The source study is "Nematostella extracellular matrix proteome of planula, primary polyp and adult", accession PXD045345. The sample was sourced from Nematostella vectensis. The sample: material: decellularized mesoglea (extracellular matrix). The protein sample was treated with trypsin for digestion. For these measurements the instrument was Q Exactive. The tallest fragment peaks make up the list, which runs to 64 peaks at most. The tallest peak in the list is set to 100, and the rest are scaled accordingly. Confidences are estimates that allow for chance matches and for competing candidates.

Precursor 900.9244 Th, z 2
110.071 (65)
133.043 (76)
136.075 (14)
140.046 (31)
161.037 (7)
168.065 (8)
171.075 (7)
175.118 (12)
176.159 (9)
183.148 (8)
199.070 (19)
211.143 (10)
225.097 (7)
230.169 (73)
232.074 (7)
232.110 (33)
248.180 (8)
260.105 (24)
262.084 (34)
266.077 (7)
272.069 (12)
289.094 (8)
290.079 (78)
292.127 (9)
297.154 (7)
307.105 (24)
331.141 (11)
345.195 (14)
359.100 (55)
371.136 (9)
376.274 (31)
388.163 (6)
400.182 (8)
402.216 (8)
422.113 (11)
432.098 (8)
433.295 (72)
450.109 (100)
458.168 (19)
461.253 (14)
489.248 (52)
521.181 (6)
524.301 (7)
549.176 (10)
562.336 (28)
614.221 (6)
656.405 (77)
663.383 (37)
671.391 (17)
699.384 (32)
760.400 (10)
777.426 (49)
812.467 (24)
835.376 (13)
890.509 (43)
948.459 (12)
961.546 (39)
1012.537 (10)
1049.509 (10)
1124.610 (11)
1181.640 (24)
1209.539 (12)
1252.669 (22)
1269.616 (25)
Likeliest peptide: C(+57.02)EC(+57.02)VAGYALNTEGK(+229.16) (confidence 0.99)
Chemical formula: C72[13C]4H122N19[15N]O26S2 | Precursor error: -2.4 ppm | Explained intensity: 57% | Cleavages seen: 12 of 13 | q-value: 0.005 | Neutral mass: 1799.834 Da
Annotated peaks:
- y1, 376.274
- y2, 433.295
- y3, 562.336
- y4, 663.383
- y5, 777.426
- y6, 890.509
- y7, 961.546
- y8, 1124.610
- y9, 1181.640
- y10, 1252.669
- b2, 290.079
- b3, 450.109
- b4, 549.176
- y5-NH3, 760.400
- b2-H2O, 272.069
- b3-H2O, 432.098
- a1, 133.043
- a2, 262.084
- a3, 422.113
- a4, 521.181
- int. C(+57.02)V-CO, 232.110
- int. C(+57.02)V, 260.105
- int. AGY, 292.127
- int. C(+57.02)VA, 331.141
- int. C(+57.02)VAG, 388.163
- imm. Y, 136.075
- cleaved tag, 230.169